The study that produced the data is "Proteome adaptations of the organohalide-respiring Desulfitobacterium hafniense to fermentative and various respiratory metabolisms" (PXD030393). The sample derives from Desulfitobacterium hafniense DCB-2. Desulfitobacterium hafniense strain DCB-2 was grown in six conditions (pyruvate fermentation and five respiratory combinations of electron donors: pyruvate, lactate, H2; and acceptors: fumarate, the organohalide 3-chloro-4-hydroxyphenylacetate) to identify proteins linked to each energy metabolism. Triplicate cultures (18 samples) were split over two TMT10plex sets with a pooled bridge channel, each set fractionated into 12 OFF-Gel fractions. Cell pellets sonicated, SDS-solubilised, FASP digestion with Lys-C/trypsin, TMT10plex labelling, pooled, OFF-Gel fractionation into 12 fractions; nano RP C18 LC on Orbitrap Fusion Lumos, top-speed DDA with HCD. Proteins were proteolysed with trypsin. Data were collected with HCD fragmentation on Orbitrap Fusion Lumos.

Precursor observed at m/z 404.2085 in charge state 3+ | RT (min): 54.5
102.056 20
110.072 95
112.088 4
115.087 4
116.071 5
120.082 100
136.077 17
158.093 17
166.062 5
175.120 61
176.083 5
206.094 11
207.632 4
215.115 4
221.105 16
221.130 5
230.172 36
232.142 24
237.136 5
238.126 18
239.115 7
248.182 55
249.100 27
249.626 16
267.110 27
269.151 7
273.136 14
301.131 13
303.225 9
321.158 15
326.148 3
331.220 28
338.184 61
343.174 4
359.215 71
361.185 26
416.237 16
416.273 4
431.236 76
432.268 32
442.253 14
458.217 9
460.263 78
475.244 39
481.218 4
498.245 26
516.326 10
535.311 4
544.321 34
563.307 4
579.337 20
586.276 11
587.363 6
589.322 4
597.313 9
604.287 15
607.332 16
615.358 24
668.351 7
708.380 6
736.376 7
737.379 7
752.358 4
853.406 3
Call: [+229.1629]-ETFEHYR - confident
Calculated monoisotopic mass: 1209.5981 Da
Mass error: +4.6 ppm
Intensity explained: 66%
Cleavages seen: 6 of 6
Measured neutral mass: 1209.604 Da
Annotated peaks:
102.056 20 E immonium
110.072 95 H immonium
112.088 4 R-NH3 immonium
115.087 4 n/a
116.071 5 n/a
120.082 100 F immonium
136.077 17 Y immonium
158.093 17 y1-NH3
166.062 5 n/a
175.120 61 y1
176.083 5 n/a
206.094 11 n/a
207.632 4 n/a
215.115 4 n/a
221.105 16 n/a
221.130 5 n/a
230.172 36 cleaved tag
232.142 24 n/a
237.136 5 n/a
238.126 18 y3 2+
239.115 7 internal EH-CO
248.182 55 n/a
249.100 27 internal EH-H2O
249.626 16 n/a
267.110 27 internal EH
269.151 7 n/a
273.136 14 internal HY-CO
301.131 13 internal HY
303.225 9 n/a
321.158 15 y2-NH3
326.148 3 n/a
331.220 28 a1
338.184 61 y2
343.174 4 n/a
359.215 71 b1
361.185 26 n/a
416.237 16 n/a
416.273 4 n/a
431.236 76 n/a
432.268 32 a2
442.253 14 b2-H2O
458.217 9 y3-NH3
460.263 78 b2
475.244 39 y3
481.218 4 n/a
498.245 26 n/a
516.326 10 n/a
535.311 4 n/a
544.321 34 n/a
563.307 4 n/a
579.337 20 a3
586.276 11 y4-H2O
587.363 6 n/a
589.322 4 b3-H2O
597.313 9 n/a
604.287 15 y4
607.332 16 b3
615.358 24 n/a
668.351 7 n/a
708.380 6 a4
736.376 7 b4
737.379 7 n/a
752.358 4 n/a
853.406 3 n/a